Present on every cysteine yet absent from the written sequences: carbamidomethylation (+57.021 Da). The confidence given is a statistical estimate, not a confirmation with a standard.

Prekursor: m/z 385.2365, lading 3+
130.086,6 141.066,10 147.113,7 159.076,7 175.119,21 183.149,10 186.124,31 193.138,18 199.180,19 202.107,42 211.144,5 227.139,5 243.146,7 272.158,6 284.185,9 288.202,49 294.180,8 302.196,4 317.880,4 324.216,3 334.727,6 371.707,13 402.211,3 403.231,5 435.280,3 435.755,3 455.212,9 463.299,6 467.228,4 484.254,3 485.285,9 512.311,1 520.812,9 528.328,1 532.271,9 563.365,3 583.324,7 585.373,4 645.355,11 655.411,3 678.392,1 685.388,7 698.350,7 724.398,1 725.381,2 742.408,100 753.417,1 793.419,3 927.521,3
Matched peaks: 175.119 -> y1; 183.149 -> int(PL-CO); 186.124 -> int(GK); 199.180 -> a2; 211.144 -> int(PL); 288.202 -> y2; 371.707 -> y6++; 403.231 -> y3; 435.755 -> y7++; 455.212 -> int(PLED); 520.812 -> y9++; 532.271 -> y4; 645.355 -> y5; 724.398 -> y6-H2O; 725.381 -> y6-NH3; 742.408 -> y6; 927.521 -> y8
Top candidate: ILGKPLEDIR
Posterior probability: 99%
Mods: none
Chemical formula: C52H92N14O15
Theoretical neutral mass: 1152.6867 Da
Error: +0.9 ppm
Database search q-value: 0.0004
Precursor neutral mass: 1152.688 Da

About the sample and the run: The protease used was trypsin. MS instrument: Q Exactive.